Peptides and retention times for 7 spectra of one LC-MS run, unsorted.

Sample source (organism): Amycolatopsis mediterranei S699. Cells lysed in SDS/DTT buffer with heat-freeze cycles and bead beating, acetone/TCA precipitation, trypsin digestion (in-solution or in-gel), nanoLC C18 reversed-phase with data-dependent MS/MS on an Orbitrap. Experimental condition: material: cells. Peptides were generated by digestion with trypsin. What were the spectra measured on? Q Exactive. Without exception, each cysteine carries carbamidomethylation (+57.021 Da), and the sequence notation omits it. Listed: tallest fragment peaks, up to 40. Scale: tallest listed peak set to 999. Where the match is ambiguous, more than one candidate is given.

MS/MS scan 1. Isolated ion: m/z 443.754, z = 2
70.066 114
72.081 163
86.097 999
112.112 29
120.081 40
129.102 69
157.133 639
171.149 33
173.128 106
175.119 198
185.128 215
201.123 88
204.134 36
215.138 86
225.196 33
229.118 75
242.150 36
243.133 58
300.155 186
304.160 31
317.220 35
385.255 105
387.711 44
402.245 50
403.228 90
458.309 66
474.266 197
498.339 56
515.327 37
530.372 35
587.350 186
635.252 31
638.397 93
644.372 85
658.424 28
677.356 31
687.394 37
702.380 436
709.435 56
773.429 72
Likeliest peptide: ALDLAVER
Posterior probability: 99%
Competing matches: -
Annotated peaks:
V immonium: 72.081
L/I immonium: 86.097
a(2): 157.133
y(1): 175.119
b(2): 185.128
int. LD-CO: 201.123
int. LD: 229.118
b(3): 300.155
y(2): 304.160
y(3): 403.228
y(4): 474.266
y(5): 587.350
y(6): 702.380
Probable co-eluting peptide: LAGM(+15.99)LPLR, charge 2, m/z 443.76; its peaks: b(3) 242.150, y(3) 385.255, y(4) 498.339, y(7) 773.429
RT: 34.9 min

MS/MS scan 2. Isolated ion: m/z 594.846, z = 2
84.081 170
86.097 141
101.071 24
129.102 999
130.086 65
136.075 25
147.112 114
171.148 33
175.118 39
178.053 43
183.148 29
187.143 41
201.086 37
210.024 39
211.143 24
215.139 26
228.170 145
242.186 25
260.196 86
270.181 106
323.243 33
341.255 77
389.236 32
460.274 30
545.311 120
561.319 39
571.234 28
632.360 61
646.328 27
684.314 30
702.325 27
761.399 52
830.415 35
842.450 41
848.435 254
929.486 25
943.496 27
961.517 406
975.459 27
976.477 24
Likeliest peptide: VKLSEATAELK
Posterior probability: 99%
Competing matches: -
Annotated peaks:
K-NH3 immonium: 84.081
L/I immonium: 86.097
y(1)-H2O: 129.102
y(1)-NH3: 130.086
y(1): 147.112
int. EA: 201.086
b(2)-NH3: 211.143
b(2): 228.170
y(2)-H2O: 242.186
y(2): 260.196
b(3)-H2O: 323.243
b(3): 341.255
y(3): 389.236
y(4): 460.274
y(10)^2+: 545.311
y(5): 561.319
y(6): 632.360
y(7): 761.399
y(8)-H2O: 830.415
y(8): 848.435
b(9): 929.486
y(9)-H2O: 943.496
y(9): 961.517
RT: 41.0 min

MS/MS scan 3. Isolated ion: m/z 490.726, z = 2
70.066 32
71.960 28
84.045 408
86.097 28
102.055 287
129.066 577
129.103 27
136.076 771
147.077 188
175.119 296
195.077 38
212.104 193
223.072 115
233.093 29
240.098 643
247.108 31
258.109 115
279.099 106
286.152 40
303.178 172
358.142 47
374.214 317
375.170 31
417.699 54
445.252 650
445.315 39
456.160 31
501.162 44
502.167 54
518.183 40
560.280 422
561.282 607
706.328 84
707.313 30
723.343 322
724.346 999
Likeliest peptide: EQYDAAQR
Posterior probability: 99%
Competing matches: -
Annotated peaks:
E-H2O immonium: 84.045
a(1): 102.055
Y immonium: 136.076
y(1): 175.119
b(2)-H2O: 240.098
b(2): 258.109
int. YD: 279.099
y(2)-NH3: 286.152
y(2): 303.178
y(3): 374.214
y(4): 445.252
b(4)-H2O: 518.183
y(5): 560.280
y(6): 723.343
RT: 26.2 min

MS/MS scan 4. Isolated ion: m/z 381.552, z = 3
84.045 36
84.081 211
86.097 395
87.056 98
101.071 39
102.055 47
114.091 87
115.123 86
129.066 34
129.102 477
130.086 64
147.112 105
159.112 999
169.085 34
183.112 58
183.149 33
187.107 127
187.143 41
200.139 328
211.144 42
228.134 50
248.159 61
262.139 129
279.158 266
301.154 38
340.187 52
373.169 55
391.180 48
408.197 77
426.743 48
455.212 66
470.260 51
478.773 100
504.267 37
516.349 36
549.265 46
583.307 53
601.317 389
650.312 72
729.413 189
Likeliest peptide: SVNIKPLEDK
Posterior probability: 99%
Competing matches: -
Annotated peaks:
E-H2O immonium: 84.045
K-NH3 immonium: 84.081
L/I immonium: 86.097
N immonium: 87.056
E immonium: 102.055
y(1)-H2O: 129.102
y(1)-NH3: 130.086
y(1): 147.112
a(2): 159.112
int. PL-CO: 183.149
b(2): 187.107
int. NI-CO: 200.139
int. PL: 211.144
int. NI: 228.134
y(2): 262.139
b(3): 301.154
int. PLE: 340.187
y(3)-H2O: 373.169
y(3): 391.180
int. PLED: 455.212
y(8)-NH3^2+: 470.260
y(8)^2+: 478.773
y(4): 504.267
y(5)-H2O: 583.307
y(5): 601.317
y(6): 729.413
RT: 38.0 min

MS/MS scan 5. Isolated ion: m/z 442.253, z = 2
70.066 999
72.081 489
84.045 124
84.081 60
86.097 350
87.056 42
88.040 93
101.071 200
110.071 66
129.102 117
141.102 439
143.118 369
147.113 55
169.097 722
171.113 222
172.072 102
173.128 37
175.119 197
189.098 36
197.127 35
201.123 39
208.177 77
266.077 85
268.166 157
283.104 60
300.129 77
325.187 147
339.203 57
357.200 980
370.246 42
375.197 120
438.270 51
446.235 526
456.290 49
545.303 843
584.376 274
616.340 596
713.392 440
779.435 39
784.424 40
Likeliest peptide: VAPAVAAER
Posterior probability: 99%
Competing matches: -
Annotated peaks:
P immonium: 70.066
V immonium: 72.081
E-H2O immonium: 84.045
int. AP-CO: 141.102
a(2): 143.118
int. AP: 169.097
b(2): 171.113
y(1): 175.119
b(3): 268.166
b(4): 339.203
y(7)^2+: 357.200
y(3): 375.197
b(5): 438.270
y(4): 446.235
y(5): 545.303
y(6): 616.340
y(7): 713.392
y(8): 784.424
RT: 24.6 min

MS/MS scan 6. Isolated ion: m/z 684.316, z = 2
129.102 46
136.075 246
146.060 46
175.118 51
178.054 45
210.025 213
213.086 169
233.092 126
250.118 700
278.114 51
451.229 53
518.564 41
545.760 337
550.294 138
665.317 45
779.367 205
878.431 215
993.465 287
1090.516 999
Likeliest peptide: NYPDVNDVFER
Posterior probability: 99%
Competing matches: -
Annotated peaks:
Y immonium: 136.075
y(1): 175.118
int. PD: 213.086
a(2): 250.118
b(2): 278.114
y(3): 451.229
y(9)^2+: 545.760
y(4): 550.294
y(5): 665.317
y(6): 779.367
y(7): 878.431
y(8): 993.465
y(9): 1090.516
RT: 42.4 min

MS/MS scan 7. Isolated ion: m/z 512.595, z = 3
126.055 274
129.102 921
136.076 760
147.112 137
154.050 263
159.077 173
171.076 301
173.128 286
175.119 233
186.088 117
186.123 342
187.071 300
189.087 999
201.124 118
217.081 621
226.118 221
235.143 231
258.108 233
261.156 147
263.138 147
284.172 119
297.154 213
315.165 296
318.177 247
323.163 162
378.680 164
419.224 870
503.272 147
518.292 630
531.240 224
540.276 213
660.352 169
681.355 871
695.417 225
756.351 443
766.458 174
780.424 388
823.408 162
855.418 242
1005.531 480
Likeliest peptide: SEGKEPQVYVTGNK
Posterior probability: 99%
Competing matches: -
Annotated peaks:
y(1)-H2O: 129.102
Y immonium: 136.076
y(1): 147.112
int. TG: 159.077
int. VT-CO: 173.128
int. GK: 186.123
int. EG: 187.071
a(2): 189.087
int. VT: 201.124
b(2): 217.081
int. PQ: 226.118
int. VY-CO: 235.143
y(2): 261.156
int. VY: 263.138
int. EGK-H2O: 297.154
int. EGK: 315.165
y(3): 318.177
b(7)^2+: 378.680
y(4): 419.224
y(9)^2+: 503.272
y(5): 518.292
b(5): 531.240
y(12)^2+: 660.352
y(6): 681.355
b(7): 756.351
y(7): 780.424
b(8): 855.418
y(9): 1005.531
RT: 33.0 min